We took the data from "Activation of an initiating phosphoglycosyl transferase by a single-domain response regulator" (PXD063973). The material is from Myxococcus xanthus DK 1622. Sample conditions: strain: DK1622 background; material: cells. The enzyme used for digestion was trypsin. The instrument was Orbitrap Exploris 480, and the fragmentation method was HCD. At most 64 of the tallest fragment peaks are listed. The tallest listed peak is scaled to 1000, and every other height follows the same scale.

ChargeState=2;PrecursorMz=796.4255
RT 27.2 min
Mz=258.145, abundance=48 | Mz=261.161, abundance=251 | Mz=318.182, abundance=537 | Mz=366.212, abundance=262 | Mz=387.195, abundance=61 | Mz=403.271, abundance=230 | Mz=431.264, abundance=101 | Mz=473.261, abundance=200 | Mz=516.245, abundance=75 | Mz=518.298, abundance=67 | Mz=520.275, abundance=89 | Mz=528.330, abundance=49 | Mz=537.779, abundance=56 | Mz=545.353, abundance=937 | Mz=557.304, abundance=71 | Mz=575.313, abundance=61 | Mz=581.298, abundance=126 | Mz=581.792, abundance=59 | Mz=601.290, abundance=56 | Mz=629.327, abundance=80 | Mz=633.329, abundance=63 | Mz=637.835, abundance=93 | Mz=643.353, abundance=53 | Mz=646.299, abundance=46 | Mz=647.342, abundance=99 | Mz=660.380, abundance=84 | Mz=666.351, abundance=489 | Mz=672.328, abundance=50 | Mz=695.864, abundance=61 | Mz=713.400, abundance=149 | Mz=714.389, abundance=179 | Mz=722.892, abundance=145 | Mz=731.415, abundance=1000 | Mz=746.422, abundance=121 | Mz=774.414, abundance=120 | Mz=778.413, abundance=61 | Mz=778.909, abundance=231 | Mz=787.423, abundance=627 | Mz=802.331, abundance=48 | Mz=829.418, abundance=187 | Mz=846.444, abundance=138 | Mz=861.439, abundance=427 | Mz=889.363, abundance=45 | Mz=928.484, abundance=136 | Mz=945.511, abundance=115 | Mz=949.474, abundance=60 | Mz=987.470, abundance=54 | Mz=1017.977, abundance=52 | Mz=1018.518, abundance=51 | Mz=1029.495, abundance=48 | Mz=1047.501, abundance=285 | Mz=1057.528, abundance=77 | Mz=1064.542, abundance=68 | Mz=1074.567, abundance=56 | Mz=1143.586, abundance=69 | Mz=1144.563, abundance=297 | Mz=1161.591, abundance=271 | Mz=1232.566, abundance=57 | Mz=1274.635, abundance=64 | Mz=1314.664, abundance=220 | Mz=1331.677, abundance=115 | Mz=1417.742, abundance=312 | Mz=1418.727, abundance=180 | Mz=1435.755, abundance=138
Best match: FLGLSEVDADTLRR
Certainty: near certain
Formula: C69H114N20O23
Theoretical neutral mass: 1590.8366 Da
Error: -0.1 ppm
Protein match: Oxidoreductase, aldo/keto reductase family (MXAN_0303, Q1DFJ0)
Species: Myxococcus xanthus
Observed mass: 1590.836 Da
Ion assignments:
GLS internal	258.145
b2	261.161
b3	318.182
a4	403.271
b4	431.264
y8 2+	473.261
b5	518.298
y4-NH3	528.330
y9 2+	537.779
y4	545.353
y10 2+	581.298
b6-H2O	629.327
y11 2+	637.835
y5-NH3	643.353
b6	647.342
y5	660.380
y12 2+	666.351
y6-H2O	713.400
y6-NH3	714.389
y13 2+	722.892
y6	731.415
prec-H2O 2+	787.423
y7-NH3	829.418
y7	846.444
b8	861.439
y8-NH3	928.484
y8	945.511
b10-H2O	1029.495
b10	1047.501
y9-NH3	1057.528
y9	1074.567
y10-H2O	1143.586
y10-NH3	1144.563
y10	1161.591
y12-NH3	1314.664
y12	1331.677
b13	1417.742